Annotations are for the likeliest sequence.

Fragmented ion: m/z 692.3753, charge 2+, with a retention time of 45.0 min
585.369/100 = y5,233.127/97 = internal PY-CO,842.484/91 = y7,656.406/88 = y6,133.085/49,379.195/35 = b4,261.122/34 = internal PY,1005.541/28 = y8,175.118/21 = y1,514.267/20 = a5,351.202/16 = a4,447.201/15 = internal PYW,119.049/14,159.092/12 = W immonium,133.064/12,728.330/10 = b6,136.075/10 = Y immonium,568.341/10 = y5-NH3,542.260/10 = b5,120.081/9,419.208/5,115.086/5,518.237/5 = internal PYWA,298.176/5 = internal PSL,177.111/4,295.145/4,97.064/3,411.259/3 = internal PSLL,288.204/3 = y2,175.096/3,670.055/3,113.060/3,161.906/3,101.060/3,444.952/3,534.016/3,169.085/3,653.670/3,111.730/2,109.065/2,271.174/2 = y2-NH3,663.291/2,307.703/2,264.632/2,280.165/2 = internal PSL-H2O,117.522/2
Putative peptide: [Gln->pyro-Glu]-QGLPYWAPSLLR
Match confidence: 98%
Also possible: none close
Mods: cyclisation to pyroglutamate on the N-terminus | Elemental formula: C67H98N16O16 | Matched intensity: 81% | Cleavages seen: 6 of 11 | Protein match: Ubiquitin ligase-binding protein BUL1 (BUL1, P48524) | Residues: 668-679 | Measured neutral mass: 1382.736 Da | Order not fixed by the main ion series: Q1-P4, P8-L10

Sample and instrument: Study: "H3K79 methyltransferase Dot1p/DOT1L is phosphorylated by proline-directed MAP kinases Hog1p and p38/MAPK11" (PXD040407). Source organism: Saccharomyces cerevisiae. The study maps sites on the H3K79 methyltransferase Dot1p that are phosphorylated by the MAP kinase Hog1p, using in vitro kinase assays with dead-kinase controls (Hog1p-K52R, Hog1p-D144A) to rule out co-purified kinases. This entry holds one run: Dot1p purified from a yeast hog1 slt2 double-knockout strain. Recorded for this sample: material: purified Dot1p protein (gel band). enzyme=trypsin. Acquisition was done on Q Exactive HF.